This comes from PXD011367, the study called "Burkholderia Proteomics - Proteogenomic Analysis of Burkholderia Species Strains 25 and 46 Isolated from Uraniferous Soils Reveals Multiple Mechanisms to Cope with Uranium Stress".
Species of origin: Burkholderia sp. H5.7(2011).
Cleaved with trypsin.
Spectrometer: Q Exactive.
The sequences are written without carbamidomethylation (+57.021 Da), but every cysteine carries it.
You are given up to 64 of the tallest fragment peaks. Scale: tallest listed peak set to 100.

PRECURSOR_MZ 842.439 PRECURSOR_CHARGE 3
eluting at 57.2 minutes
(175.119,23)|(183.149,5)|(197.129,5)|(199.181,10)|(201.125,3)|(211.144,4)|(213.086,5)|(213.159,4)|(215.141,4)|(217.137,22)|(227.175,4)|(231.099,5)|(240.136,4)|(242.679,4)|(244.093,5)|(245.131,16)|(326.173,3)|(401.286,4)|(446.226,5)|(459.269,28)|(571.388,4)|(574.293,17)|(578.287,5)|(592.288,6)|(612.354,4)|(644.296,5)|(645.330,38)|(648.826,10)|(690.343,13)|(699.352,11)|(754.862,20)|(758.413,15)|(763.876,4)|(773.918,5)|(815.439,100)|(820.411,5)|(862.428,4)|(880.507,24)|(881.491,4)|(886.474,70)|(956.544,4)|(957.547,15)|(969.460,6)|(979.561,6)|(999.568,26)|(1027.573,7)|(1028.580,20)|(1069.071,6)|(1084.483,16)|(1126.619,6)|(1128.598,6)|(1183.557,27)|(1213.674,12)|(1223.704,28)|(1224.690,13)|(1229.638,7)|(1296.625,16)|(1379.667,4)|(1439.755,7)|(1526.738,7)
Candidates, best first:
1. GDEVSRPLDDVLTEIAGLADQGVR [firm, 99%]
Modifications: none; Elemental formula: C106H177N31O40; Calculated mass: 2524.2769 Da; Backbone bonds with an ion: 14 of 23; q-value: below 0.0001; Protein: tRNA-2-methylthio-N(6)-dimethylallyladenosine synthase (miaB, A0AA89CLF6); Residues: 171-194; Neutral mass: 2524.295 Da; Residues the ladder does not order: G1-R6, P7-D9, Q21-V23
Marked peaks: 815.439 = y8, 886.474 = y9, 645.330 = y6, 459.269 = y4, 1183.557 = b11, 999.568 = y10, 175.119 = y1, 754.862 = b14-18^2, 574.293 = y5, 1296.625 = b12, 1084.483 = b10, 758.413 = y7, 690.343 = b13-18^2, 699.352 = b13^2, 648.826 = b12^2, 1229.638 = y12, 1526.738 = b14, 969.460 = b9, 592.288 = b11^2, 1128.598 = y11, 244.093 = internal DQ, 197.129 = internal LT-18, 231.099 = internal TE, 183.149 = internal PL-28, 213.086 = internal TE-18, 644.296 = b6, 820.411 = b15^2, 1379.667 = b13-18, 215.141 = internal LT, 211.144 = internal PL, 763.876 = b14^2, 213.159 = internal VL, 326.173 = internal PLD